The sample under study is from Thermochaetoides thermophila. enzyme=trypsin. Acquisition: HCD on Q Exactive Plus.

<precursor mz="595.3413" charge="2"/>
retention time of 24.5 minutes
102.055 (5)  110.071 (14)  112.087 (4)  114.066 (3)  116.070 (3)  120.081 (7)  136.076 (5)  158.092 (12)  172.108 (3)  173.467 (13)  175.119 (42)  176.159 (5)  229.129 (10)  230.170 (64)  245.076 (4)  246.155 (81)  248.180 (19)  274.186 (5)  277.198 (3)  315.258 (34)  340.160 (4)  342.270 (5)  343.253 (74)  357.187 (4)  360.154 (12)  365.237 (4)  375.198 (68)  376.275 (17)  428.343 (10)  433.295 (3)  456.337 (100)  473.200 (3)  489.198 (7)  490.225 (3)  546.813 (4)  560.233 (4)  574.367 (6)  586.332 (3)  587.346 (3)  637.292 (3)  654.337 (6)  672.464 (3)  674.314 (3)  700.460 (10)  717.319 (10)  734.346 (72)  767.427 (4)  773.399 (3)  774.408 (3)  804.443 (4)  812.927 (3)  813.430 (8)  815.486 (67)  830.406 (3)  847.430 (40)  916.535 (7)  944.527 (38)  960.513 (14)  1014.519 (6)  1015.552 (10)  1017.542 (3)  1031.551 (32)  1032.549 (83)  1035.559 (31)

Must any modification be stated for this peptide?
Yes, record a TMT 6/10/11-plex tag on the N-terminus.

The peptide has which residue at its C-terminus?
Arginine (R)

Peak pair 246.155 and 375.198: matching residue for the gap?
Measured gap 129.043 versus residue mass 129.043: a match to glutamate (E).

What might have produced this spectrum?
1. (+229.16)-IIPFDEAR [99%]

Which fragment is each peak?
175.119 y(1), 246.155 y(2), 375.198 y(3), 490.225 y(4), 637.292 y(5), 734.346 y(6), 847.430 y(7), 343.253 b(1), 456.337 b(2), 700.460 b(4), 815.486 b(5), 944.527 b(6), 158.092 y(1)-NH3, 229.129 y(2)-NH3, 357.187 y(3)-H2O, 473.200 y(4)-NH3, 717.319 y(6)-NH3, 830.406 y(7)-NH3, 315.258 a(1), 428.343 a(2), 672.464 a(4), 916.535 a(6), 586.332 precursor-H2O++, 245.076 internal DE, 360.154 internal PFD, 489.198 internal PFDE, 560.233 internal PFDEA, 102.055 imm. E, 112.087 imm. R-NH3, 120.081 imm. F, 230.170 whole tag